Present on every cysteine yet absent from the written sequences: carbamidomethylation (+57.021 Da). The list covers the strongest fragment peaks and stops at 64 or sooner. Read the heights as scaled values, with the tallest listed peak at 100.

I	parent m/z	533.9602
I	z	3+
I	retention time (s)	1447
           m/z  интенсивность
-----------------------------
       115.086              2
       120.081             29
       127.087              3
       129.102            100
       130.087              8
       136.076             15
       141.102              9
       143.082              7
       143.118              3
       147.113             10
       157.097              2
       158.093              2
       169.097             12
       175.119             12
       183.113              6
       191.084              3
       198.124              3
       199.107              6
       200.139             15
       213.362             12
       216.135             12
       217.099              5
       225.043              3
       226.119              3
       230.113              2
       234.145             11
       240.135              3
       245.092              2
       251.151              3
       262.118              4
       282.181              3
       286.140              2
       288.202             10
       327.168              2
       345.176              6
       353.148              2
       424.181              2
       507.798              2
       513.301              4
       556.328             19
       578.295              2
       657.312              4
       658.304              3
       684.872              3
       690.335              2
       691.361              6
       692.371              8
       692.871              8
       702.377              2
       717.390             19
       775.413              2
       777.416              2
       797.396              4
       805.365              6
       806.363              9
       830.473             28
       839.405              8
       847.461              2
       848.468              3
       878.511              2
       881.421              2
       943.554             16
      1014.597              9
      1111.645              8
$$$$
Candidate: SKEGSPALLTRPESK (99%)
Modifications: none
Precursor mass error: -2.5 ppm
Share of listed intensity explained: 53%
Protein's organism: Dreissena polymorpha
Observed mass: 1598.859 Da
Fragment assignments: 129.102 -> y1-H2O; 130.087 -> y1-NH3; 147.113 -> y1; 198.124 -> b2-H2O; 199.107 -> b2-NH3; 216.135 -> b2; 234.145 -> y2; 282.181 -> int. PAL; 327.168 -> b3-H2O; 345.176 -> b3; 507.798 -> y9^2+; 556.328 -> y10^2+; 657.312 -> b7; 692.871 -> y13^2+; 717.390 -> y6; 830.473 -> y7; 943.554 -> y8; 1014.597 -> y9; 1111.645 -> y10

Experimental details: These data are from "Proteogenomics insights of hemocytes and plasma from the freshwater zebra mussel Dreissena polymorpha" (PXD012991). Sample: Dreissena polymorpha. The peptides come from proteins digested with trypsin. The experiment used Q Exactive as its mass spectrometer.